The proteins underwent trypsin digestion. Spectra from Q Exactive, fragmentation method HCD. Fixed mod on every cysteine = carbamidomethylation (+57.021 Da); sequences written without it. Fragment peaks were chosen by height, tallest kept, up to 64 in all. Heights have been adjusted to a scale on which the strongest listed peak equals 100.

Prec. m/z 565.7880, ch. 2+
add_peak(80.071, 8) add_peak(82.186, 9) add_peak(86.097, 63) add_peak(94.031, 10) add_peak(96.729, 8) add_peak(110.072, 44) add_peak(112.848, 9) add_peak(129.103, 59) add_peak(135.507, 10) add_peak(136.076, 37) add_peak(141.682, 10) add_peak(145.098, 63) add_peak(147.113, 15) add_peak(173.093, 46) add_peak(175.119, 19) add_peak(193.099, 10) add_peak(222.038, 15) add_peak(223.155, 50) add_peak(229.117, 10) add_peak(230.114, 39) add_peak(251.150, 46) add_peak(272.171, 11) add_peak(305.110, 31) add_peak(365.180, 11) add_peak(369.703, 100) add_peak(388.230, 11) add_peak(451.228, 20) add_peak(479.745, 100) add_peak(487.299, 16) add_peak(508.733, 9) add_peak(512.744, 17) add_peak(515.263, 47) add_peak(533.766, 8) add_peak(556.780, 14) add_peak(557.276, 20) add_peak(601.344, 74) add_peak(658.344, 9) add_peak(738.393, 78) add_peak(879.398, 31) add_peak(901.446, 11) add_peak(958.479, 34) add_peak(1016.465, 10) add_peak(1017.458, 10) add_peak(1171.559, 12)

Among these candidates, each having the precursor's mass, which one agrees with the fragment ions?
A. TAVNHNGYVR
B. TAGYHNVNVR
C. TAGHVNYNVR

B, peptide TAGYHNVNVR.

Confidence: 0.99
Fragment annotation:
y8 2+: 479.745
y6 2+: 369.703
y6: 738.393
y5: 601.344
a2: 145.098
y9 2+: 515.263
b2: 173.093
imm(H): 110.072
b3: 230.114
imm(Y): 136.076
y8: 958.479
parent-NH3 2+: 557.276
y7 2+: 451.228
y1: 175.119
y4: 487.299
parent-H2O 2+: 556.780
y7: 901.446
y3: 388.230